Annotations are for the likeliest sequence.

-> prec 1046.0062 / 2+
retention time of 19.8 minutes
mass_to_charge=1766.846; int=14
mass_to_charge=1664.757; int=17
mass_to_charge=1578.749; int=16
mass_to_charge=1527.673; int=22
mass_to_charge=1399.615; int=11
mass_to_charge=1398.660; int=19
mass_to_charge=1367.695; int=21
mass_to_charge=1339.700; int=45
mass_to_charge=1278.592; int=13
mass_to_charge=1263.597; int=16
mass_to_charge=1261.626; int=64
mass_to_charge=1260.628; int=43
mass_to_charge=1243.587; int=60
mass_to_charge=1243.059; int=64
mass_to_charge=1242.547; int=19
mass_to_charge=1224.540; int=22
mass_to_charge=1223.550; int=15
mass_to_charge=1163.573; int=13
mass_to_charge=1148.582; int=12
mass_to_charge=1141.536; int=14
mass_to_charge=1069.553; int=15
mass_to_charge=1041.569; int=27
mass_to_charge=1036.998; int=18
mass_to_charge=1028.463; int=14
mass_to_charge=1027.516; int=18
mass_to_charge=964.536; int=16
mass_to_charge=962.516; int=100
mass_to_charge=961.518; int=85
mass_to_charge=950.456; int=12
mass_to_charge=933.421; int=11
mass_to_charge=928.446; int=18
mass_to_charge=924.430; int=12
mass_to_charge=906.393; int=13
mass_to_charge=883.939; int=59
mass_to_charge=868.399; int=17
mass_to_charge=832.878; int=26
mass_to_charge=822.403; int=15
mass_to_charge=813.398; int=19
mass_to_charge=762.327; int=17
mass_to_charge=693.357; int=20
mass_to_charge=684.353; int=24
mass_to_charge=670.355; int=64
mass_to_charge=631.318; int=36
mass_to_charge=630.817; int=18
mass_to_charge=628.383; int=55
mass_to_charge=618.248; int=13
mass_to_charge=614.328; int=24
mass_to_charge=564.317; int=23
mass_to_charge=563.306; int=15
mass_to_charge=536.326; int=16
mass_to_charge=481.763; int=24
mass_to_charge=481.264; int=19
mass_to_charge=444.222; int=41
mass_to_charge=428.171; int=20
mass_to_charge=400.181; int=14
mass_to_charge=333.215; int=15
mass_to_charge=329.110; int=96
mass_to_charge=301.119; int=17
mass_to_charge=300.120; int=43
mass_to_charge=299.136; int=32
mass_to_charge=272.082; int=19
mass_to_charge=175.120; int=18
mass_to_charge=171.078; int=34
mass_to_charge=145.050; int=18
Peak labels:
333.215 y3+ +SVK
563.306 y5+ +TE
813.398 y7+ +SY
1141.536 y10+ +NVD
1398.660 y12+ +EQ
1527.673 y13+ +E
1664.757 y14+ +H
832.878 y14++
868.399 y15++ +A
564.317 b5+
693.357 b6+ +E
822.403 b7+ +E
950.456 b8+ +Q
1163.573 b10+ +NV
1278.592 b11+ +D
933.421 b8-NH3+
1036.998 precursor-H2O++
ID: LLEAHEEQNVDSYTESVK
Posterior probability: 0.99
Calculated mass: 2089.9804 Da
Cleavages seen: 10 of 17
Protein's organism: Homo sapiens
Measured neutral mass: 2089.998 Da
Order taken from the database: L1-E3, N9-V10, S12-Y13, T14-E15, S16-K18

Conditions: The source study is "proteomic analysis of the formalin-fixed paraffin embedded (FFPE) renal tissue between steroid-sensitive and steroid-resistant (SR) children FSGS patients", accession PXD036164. Taxonomy: Homo sapiens. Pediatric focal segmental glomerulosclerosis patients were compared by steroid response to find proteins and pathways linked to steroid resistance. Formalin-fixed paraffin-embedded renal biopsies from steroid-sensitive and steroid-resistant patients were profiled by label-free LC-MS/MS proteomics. Sample conditions: material: kidney biopsy, formalin-fixed paraffin-embedded; clinical group: focal segmental glomerulosclerosis (children). The protease used was trypsin. Fragmentation: HCD; instrument: Q Exactive HF.